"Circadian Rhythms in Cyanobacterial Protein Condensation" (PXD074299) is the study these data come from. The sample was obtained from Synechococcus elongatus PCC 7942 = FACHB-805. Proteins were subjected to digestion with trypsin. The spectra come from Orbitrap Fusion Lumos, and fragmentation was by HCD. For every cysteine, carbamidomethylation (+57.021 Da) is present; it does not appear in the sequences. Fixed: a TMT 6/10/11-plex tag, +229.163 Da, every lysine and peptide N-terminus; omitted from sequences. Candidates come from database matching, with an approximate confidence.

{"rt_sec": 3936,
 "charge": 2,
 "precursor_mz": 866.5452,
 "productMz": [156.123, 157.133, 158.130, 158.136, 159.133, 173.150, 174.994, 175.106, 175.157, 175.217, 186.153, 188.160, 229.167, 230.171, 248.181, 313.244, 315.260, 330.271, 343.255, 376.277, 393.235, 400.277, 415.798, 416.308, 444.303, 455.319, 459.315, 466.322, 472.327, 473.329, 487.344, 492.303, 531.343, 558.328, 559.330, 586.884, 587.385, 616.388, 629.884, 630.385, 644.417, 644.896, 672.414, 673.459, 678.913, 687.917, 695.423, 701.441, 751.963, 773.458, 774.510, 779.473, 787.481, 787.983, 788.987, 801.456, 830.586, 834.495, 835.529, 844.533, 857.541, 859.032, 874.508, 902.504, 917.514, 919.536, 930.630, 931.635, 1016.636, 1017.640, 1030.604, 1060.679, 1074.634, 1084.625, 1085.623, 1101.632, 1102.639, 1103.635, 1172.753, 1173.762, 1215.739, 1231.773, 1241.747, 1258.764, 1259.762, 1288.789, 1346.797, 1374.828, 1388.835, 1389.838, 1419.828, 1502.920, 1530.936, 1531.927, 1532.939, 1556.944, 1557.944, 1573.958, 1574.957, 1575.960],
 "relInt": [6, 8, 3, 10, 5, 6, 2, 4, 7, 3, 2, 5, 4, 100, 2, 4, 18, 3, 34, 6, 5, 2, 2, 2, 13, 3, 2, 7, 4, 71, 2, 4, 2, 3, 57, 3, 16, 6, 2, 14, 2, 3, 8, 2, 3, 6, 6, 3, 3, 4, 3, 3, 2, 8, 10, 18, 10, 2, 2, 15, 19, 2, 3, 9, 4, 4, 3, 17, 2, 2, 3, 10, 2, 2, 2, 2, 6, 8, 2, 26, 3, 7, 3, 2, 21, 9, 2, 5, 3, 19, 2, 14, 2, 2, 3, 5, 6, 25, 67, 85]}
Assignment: LTDLETKPK, near certain
Elemental formula: C70[13C]12H141N14[15N]3O22
Mass error: +0.4 ppm
Explained intensity: 56%
Bond coverage: 8 of 8
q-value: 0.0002
Protein's organism: Synechococcus elongatus
Observed mass: 1731.076 Da
Explained peaks: [(376.277, "y1"), (473.329, "y2"), (830.586, "y3"), (931.635, "y4"), (466.322, "y4++"), (1060.679, "y5"), (1173.762, "y6"), (587.385, "y6++"), (1288.789, "y7"), (644.896, "y7++"), (1389.838, "y8"), (695.423, "y8++"), (343.255, "b1"), (444.303, "b2"), (559.330, "b3"), (672.414, "b4"), (801.456, "b5"), (902.504, "b6"), (1259.762, "b7"), (630.385, "b7++"), (678.913, "b8++"), (455.319, "y2-H2O"), (1241.747, "b7-H2O"), (315.260, "a1"), (416.308, "a2"), (644.417, "a4"), (773.458, "a5"), (874.508, "a6"), (1231.773, "a7"), (857.541, "p-H2O++"), (459.315, "internal-TK"), (701.441, "internal-LETK"), (230.171, "tag ion")]